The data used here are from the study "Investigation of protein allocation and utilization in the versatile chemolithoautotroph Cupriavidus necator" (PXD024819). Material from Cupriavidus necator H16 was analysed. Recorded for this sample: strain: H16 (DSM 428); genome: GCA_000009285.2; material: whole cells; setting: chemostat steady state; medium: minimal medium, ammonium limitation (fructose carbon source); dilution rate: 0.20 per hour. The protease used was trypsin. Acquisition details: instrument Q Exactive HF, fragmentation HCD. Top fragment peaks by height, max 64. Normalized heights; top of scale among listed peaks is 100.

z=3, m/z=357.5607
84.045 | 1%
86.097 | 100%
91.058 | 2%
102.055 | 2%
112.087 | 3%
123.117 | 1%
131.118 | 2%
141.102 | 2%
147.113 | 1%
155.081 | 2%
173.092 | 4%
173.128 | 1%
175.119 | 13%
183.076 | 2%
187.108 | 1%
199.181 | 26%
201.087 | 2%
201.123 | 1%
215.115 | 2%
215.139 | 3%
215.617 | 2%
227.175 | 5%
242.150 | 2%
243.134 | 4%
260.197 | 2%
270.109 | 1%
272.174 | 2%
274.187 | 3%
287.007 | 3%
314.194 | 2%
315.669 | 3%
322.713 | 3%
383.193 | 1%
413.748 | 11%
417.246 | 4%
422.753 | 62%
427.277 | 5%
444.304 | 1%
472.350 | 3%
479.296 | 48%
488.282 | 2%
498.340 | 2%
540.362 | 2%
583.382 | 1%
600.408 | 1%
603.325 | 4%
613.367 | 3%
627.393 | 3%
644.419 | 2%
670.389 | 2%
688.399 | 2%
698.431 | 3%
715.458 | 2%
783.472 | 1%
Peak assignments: 175.12 [y1 +R]; 444.30 [y3 +LR]; 644.42 [y5 +SL]; 322.71 [y5++]; 715.46 [y6 +A]; 422.75 [y7++ +E]; 479.30 [y8++ +L]; 227.18 [b2 +LL]; 314.19 [y2-NH3]; 427.28 [y3-NH3]; 540.36 [y4-NH3]; 627.39 [y5-NH3]; 698.43 [y6-NH3]; 413.75 [y7-H2O++]; 199.18 [a2]; 173.09 [int(EA-CO)]; 173.13 [int(SL-CO)]; 183.08 [int(EA-H2O)]; 201.09 [int(EA)]; 201.12 [int(SL)]; 215.14 [int(LE-CO)]; 243.13 [int(LE)]; 84.05 [imm(E-H2O)]; 86.10 [imm(L/I)]; 102.06 [imm(E)]; 112.09 [imm(R-NH3)]
Ranked matches:
1. LLEASLLRR	99%
Elemental formula: C47H87N15O13; Calculated monoisotopic mass: 1069.6608 Da; Mass error: -0.5 ppm; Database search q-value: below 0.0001; Measured neutral mass: 1069.660 Da; Order not fixed by the main ion series: S5-L6, L7-R8